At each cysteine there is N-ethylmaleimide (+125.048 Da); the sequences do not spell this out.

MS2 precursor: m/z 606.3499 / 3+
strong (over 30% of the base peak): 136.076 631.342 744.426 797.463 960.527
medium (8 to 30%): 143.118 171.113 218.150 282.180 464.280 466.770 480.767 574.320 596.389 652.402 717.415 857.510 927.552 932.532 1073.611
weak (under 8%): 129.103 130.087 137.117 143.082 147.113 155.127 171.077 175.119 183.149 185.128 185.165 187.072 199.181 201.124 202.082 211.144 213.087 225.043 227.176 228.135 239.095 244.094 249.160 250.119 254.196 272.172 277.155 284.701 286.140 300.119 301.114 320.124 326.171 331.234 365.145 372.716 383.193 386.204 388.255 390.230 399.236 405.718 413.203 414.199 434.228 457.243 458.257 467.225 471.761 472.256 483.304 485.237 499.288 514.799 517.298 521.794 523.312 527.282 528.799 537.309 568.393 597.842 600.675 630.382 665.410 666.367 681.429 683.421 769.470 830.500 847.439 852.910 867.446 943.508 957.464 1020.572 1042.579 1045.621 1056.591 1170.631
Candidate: VRGGLLSNYLLGGEGLAK, probability 99%
Theoretical neutral mass: 1816.0207 Da | Share of listed intensity explained: 71% | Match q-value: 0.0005 | Organism: Drosophila melanogaster | Residues the ladder does not order: V1-L5
Peaks accounted for: {"y(1)-H2O": 129.103, "y(1)-NH3": 130.087, "immonium Y": 136.076, "y(1)": 147.113, "internal-LA": 185.128, "internal-GE": 187.072, "internal-LL-CO": 199.181, "y(2)-NH3": 201.124, "internal-SN": 202.082, "y(2)": 218.150, "internal-LL": 227.176, "internal-GGL": 228.135, "internal-GGE": 244.094, "internal-YL-CO": 249.160, "internal-YL": 277.155, "internal-GGEG": 301.114, "y(3)": 331.234, "internal-SNY": 365.145, "y(8)(2+)": 372.716, "y(4)": 388.255, "b(8)-H2O(2+)": 390.230, "b(8)(2+)": 399.236, "b(9)-H2O(2+)": 471.761, "b(9)-NH3(2+)": 472.256, "b(9)(2+)": 480.767, "b(5)": 483.304, "y(5)-H2O": 499.288, "y(5)": 517.298, "b(10)-NH3(2+)": 528.799, "b(10)(2+)": 537.309, "a(6)": 568.393, "y(6)": 574.320, "b(6)": 596.389, "precursor-NH3(3+)": 600.675, "y(7)": 631.342, "b(7)-H2O": 665.410, "b(7)": 683.421, "y(8)": 744.426, "a(8)": 769.470, "b(8)": 797.463, "y(9)": 857.510, "a(9)": 932.532, "b(9)-NH3": 943.508, "b(9)": 960.527, "y(10)": 1020.572, "a(10)": 1045.621, "b(10)-NH3": 1056.591, "b(10)": 1073.611}
Further peaks fit a co-eluting peptide: GIDPISLDALAK, 2+, precursor 606.85. Ions: b(2) 171.113, b(3) 286.140, b(4) 383.193, y(6) 630.382, y(7) 717.415, y(8) 830.500, y(9) 927.552, y(10) 1042.579

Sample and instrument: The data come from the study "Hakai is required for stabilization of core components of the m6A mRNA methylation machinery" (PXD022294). Species sampled: Drosophila melanogaster. Sample details: strain: S2R+; material: cells; silac mix: Hakai knockdown (heavy) vs lacZ control knockdown (light), forward. Digestion was done with trypsin. Note that the data were acquired on Q Exactive Plus with HCD fragmentation.